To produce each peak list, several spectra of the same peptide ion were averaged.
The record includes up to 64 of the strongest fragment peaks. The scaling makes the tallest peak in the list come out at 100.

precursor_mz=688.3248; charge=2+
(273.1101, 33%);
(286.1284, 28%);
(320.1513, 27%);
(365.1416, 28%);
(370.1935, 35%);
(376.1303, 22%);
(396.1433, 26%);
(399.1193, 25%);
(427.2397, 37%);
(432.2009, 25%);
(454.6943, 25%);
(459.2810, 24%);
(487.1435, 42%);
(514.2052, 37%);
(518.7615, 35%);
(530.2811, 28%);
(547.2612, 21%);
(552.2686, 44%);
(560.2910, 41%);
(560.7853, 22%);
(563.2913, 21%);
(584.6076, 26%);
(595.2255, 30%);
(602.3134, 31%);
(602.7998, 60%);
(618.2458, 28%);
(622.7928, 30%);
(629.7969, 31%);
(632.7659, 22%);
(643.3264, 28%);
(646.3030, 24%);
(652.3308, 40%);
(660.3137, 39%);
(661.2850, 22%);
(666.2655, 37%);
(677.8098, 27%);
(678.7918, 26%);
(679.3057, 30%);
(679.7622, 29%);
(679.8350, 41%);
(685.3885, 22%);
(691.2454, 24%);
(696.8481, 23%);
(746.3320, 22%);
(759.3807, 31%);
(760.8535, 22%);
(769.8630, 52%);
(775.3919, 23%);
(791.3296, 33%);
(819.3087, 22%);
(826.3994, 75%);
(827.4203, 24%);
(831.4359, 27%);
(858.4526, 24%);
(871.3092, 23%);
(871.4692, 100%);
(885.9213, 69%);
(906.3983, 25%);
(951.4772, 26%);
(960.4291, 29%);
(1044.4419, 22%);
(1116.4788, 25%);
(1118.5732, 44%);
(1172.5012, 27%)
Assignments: 685.39 = y(6), 871.47 = y(7), 691.25 = b(6), 960.43 = b(8), 1172.50 = b(10), 427.24 = y(7)-H2O++, 679.31 = precursor-H2O++
Proposed sequence: N(+0.98)GTC(+57.02)AWLRPDGK
Match confidence: very likely
Alternatives: -
Chemical formula: C58H90N18O19S
Share of listed intensity explained: 13%
Order not shown by the fragments: N1-A5, L7-R8, P9-D10, G11-K12

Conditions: The sample analysed here came from Zea mays. The peptide ions were fragmented by CID.